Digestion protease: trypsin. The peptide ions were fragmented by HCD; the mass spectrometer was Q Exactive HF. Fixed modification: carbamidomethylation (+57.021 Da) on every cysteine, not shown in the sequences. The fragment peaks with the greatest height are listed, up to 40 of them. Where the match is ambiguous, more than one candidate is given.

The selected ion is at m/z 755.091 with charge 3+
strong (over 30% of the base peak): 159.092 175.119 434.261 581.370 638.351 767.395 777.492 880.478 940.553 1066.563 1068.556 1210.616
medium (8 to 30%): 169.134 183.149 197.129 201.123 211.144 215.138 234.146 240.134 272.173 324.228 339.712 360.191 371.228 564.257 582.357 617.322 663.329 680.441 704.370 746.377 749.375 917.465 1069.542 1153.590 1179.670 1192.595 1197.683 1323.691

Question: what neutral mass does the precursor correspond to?
Applying (m/z − 1.00728) × 3 yields 2262.251 Da.

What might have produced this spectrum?
KEPLLPVYLGSWIEGFSLSK (very high, 99%)

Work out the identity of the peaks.
159.092 = imm. W; 169.134 = int(PV-CO); 183.149 = int(PL-CO); 197.129 = int(PV); 201.123 = int(SL); 211.144 = int(PL); 234.146 = y2+; 240.134 = b2-H2O+; 324.228 = int(PLL); 339.712 = b6++; 360.191 = int(PVY); 434.261 = y4+; 581.370 = b5+; 638.351 = y6+; 749.375 = y7-H2O+; 767.395 = y7+; 777.492 = b7+; 880.478 = y8+; 940.553 = b8+; 1066.563 = y9+; 1153.590 = y10+; 1179.670 = b11-H2O+; 1192.595 = y11-H2O+; 1197.683 = b11+; 1210.616 = y11+; 1323.691 = y12+

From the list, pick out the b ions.
b5, b6, b7, b8 and b11.

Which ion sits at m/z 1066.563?
m/z: 1066.563 | Ion: y9+ | Description: the last 9 residues (WIEGFSLSK), charge 1+

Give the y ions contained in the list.
y2, y4, y6, y7, y8, y9, y10, y11 and y12.

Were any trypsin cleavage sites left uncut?
1, C-terminal to K1.